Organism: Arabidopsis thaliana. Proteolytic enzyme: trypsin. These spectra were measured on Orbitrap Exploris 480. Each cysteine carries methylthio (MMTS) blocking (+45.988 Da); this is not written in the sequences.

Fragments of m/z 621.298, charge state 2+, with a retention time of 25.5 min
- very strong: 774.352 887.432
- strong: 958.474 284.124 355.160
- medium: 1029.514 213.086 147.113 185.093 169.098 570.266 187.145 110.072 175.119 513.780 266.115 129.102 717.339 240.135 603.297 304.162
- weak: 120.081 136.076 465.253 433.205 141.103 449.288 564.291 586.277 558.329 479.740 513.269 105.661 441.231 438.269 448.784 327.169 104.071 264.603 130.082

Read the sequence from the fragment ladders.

Precursor neutral mass is 1240.581 Da (m/z 621.298, charge state 2+).

The y series goes from the C-terminus, and its starting value is water plus a proton (19.018):
y1 175.119: +156.101 = R
y2 304.162: +129.043 = E
y3 433.205: +129.043 = E
y4 570.266: +137.061 = H
y5 717.339: +147.073 = F
y6 774.352: +57.013 = G
y7 887.432: +113.080 = L/I
y8 958.474: +71.042 = A
y9 1029.514: +71.040 = A
MH+ minus the last y ion: 212.07 = a gap (could be D + P, in either order)

Series: b; read from: N-terminus; start: a proton (1.007):
b2 213.086: +212.079 = a gap (could be D + P, in either order)
b3 284.124: +71.038 = A
b4 355.160: +71.036 = A

The steps fix [212.079]AALGFHEER, where a mass stands for residues that they leave open. L = Leu or Ile.

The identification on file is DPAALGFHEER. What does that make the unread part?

212.079 Da is DP, whose residues add up to 212.080.
The peptide's calculated mass is 1240.584 Da.

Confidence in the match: confident, 99%
Annotated peaks:
774.35: y(6)
887.43: y(7)
958.47: y(8)
284.12: b(3)
355.16: b(4)
1029.51: y(9)
213.09: b(2)
185.09: a(2)
169.10: internal PA
570.27: y(4)
110.07: H immonium
175.12: y(1)
266.12: b(3)-18
717.34: y(5)
240.14: internal PAA
304.16: y(2)
120.08: F immonium
433.21: y(3)
141.10: internal PA-28
479.74: y(8)^2
327.17: a(4)